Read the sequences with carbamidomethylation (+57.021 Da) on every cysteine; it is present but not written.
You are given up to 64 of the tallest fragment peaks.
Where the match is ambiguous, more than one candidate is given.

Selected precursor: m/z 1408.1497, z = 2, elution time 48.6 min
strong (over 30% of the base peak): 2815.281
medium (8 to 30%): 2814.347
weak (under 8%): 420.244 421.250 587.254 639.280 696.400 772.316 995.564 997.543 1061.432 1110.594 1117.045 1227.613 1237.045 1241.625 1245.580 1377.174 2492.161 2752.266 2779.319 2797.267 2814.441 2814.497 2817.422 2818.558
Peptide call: YYTSAADAM[+15.9949]AGTNEIMNPTTYLSVSK
Match confidence: low
Next best: YYTSAADAMAGTNEIM[+15.9949]NPTTYLSVSK (very low)
Precursor neutral mass: 2814.285 Da
Peak labels (top candidate):
| m/z | ion |
|---|---|
| 420.24 | y4 |
| 696.40 | y6 +YL |
| 772.32 | b7 |
| 1061.43 | b10 +AM[+15.9949]A |
| 639.28 | b6-H2O |
| 2815.28 | parent |

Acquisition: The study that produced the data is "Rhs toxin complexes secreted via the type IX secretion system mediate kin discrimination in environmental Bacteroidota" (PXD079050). The sample comes from Chryseobacterium nematophagum. Conditions of this sample: material: culture supernatant (secreted proteins); genotype: wild type; time: overnight culture; extract: TCA precipitation. Digested with trypsin. Instrument for these spectra: timsTOF HT.